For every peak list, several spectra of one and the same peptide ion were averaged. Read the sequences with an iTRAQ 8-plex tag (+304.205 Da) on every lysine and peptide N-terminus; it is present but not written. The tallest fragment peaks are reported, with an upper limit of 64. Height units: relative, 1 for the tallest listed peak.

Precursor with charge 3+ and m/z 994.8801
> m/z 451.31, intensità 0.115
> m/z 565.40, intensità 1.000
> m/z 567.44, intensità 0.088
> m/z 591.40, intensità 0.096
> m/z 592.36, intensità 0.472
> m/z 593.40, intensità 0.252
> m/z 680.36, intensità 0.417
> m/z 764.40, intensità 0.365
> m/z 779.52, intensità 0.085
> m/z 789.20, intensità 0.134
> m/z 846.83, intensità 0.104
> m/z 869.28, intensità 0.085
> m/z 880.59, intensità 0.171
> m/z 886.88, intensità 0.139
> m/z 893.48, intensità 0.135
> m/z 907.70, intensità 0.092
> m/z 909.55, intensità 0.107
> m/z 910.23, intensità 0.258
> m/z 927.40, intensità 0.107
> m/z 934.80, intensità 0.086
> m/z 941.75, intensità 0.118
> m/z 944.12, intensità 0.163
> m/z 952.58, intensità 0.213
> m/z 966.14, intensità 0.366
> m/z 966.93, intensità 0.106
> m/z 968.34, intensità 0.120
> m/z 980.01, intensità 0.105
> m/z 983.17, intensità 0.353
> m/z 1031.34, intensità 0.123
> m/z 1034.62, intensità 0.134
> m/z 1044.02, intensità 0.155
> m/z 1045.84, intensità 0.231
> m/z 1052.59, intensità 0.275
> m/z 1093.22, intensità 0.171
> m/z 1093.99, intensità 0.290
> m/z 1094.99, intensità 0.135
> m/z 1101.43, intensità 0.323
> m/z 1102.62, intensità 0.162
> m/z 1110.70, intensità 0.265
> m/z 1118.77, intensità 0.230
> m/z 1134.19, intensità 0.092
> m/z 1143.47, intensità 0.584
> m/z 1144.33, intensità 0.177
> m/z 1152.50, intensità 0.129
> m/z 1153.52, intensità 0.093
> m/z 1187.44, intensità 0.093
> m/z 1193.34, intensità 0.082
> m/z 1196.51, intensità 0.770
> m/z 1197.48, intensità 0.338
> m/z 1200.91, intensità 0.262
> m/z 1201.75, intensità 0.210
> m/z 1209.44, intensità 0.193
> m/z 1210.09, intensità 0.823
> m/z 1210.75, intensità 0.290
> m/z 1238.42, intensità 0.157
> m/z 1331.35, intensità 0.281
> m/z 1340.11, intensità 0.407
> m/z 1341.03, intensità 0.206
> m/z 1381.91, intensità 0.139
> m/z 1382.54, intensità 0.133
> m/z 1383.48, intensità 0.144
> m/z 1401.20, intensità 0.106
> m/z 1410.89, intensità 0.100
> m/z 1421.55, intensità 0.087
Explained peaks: 451.31 is y1; 565.40 is y3; 680.36 is y4; 779.52 is y5; 880.59 is y6; 1052.59 is y8; 1045.84 is y15 2+; 1196.51 is y18 2+; 592.36 is b3; 764.40 is b5; 893.48 is b6; 789.20 is b10 2+; 909.55 is b12 2+; 966.14 is b13 2+; 1152.50 is b17 2+; 1210.09 is b18 2+; 1238.42 is b19 2+; 1034.62 is y8-H2O
Best candidate: TADGDEGGKHQLITATVN(deam)GGK (confidence 99%)
Elemental formula: C106[13C]21H212N35[15N]3O43 | Monoisotopic mass: 2981.6186 Da | Backbone bonds with an ion: 12 of 20 | Residues the ladder does not order: T1-D3, G4-D5, G7-H10, Q11-L12, T14-A15

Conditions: Sample source (organism): Arabidopsis thaliana. Fragmentation used: CID. Low-resolution MS/MS; allow 0.5 m/z on fragment masses.